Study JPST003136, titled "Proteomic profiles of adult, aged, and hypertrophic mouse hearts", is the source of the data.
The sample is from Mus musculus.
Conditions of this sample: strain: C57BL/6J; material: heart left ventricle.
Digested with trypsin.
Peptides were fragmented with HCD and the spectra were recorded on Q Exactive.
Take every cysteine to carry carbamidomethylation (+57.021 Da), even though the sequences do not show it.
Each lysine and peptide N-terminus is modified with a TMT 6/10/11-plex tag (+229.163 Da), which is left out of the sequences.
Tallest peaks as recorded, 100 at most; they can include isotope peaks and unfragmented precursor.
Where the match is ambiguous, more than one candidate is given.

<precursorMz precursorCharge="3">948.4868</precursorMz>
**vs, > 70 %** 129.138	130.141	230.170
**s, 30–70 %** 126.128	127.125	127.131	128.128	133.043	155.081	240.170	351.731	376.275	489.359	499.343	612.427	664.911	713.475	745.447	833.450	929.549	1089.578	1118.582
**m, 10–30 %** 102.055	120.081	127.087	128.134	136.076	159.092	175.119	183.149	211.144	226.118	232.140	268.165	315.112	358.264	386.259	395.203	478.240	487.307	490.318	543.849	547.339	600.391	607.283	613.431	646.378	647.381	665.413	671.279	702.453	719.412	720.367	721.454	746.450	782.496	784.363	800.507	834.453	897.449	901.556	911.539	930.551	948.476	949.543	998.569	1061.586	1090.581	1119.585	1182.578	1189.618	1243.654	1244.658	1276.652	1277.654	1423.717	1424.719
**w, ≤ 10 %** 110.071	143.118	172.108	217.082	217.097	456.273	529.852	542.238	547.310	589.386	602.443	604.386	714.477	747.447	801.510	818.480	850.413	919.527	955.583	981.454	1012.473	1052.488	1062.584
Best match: GVILTSECPGIFSAGLDLLEM[Oxidation]YGR (confident, 99%)
PTMs: oxidation on M21 | Formula: C123[13C]4H204N29[15N]O39S2 | Theoretical neutral mass: 2842.4448 Da | Bond coverage: 17 of 23 | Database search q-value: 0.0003 | Protein match: Enoyl-CoA delta isomerase 1, mitochondrial (Eci1, P42125) | Protein positions: 80-103 | Organism: Mus musculus | Order taken from the database: G1-V2, P9-G10, I11-A14, G15-L16
Annotated peaks: 102.06 (Imm-E), 120.08 (Imm-F), 126.13 (reporter), 127.13 (reporter), 127.13 (reporter), 128.13 (reporter), 128.13 (reporter), 129.14 (reporter), 130.14 (reporter), 133.04 (Imm-C(cam)), 136.08 (Imm-Y), 175.12 (y1), 230.17 (intact tag), 232.14 (y2), 268.17 (int(PGI)), 315.11 (int(CPG)), 358.26 (a2), 386.26 (b2), 395.20 (y3), 478.24 (y4-CH4SO), 499.34 (b3), 542.24 (y4), 607.28 (y5-CH4SO), 612.43 (b4), 613.43 (b4 iso1), 671.28 (y5), 713.48 (b5), 714.48 (b5 iso1), 720.37 (y6-CH4SO), 782.50 (b6-H2O), 784.36 (y6), 800.51 (b6), 801.51 (b6 iso1), 833.45 (y7-CH4SO), 834.45 (y7-CH4SO iso1), 897.45 (y7), 901.56 (a7), 911.54 (b7-H2O), 929.55 (b7), 930.55 (b7 iso1), 948.48 (y8-CH4SO), 1012.47 (y8), 1061.59 (a8), 1062.58 (a8 iso1), 1089.58 (b8), 1090.58 (b8 iso1), 1118.58 (y10-CH4SO), 1119.59 (y10-CH4SO iso1), 1182.58 (y10), 1189.62 (y11-CH4SO), 1243.65 (b10), 1244.66 (b10 iso1), 1276.65 (y12-CH4SO), 1277.65 (y12-CH4SO iso1), 1423.72 (y13-CH4SO), 1424.72 (y13-CH4SO iso1)